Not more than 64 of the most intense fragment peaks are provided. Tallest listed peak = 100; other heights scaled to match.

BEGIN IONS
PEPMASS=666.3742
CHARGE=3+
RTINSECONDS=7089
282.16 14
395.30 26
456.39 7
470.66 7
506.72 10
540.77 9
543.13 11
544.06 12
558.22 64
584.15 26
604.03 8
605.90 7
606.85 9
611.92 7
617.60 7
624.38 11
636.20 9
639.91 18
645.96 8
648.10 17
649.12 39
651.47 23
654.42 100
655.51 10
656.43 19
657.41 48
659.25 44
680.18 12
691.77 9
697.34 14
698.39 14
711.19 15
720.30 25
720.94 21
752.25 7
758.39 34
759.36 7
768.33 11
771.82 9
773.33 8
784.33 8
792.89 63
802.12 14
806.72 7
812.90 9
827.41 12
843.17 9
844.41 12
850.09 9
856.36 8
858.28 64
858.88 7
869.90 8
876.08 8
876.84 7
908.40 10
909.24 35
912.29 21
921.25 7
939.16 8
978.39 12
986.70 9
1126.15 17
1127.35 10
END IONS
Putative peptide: VQENLLASGVDLVTYITR[Label:13C(6)] (0.99)
PTMs: a heavy SILAC label on R18
Elemental formula: C82[13C]6H147N23O29
Error: +3.6 ppm
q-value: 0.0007
Protein's organism: Mus musculus
Residues whose order the peaks leave open: V1-L5, S8-G9, D11-L12
Annotated peaks: 282.16 -> y2+ | 395.30 -> y3+ | 558.22 -> y4+ | 659.25 -> y5+ | 758.39 -> y6+ | 986.70 -> y8+ | 543.13 -> y9++ | 584.15 -> b5+ | 697.34 -> b6+ | 768.33 -> b7+ | 912.29 -> b9+ | 720.30 -> b14++ | 802.12 -> b15++ | 858.28 -> b16++ | 909.24 -> b17++ | 680.18 -> b6-NH3+ | 792.89 -> b15-H2O++ | 759.36 -> y6+ iso1

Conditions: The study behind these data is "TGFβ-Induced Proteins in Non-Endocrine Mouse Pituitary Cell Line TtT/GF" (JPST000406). Sample origin: Mus musculus. Experimental condition: strain: TtT/GF; material: cultured cells; silac mix: vehicle (light) and SB431542 TGFβ receptor I inhibitor (heavy); fraction: fraction 3. Protein digestion was performed with trypsin. Acquisition was done on LTQ Orbitrap. Expect fragment mass errors of up to 0.5 m/z.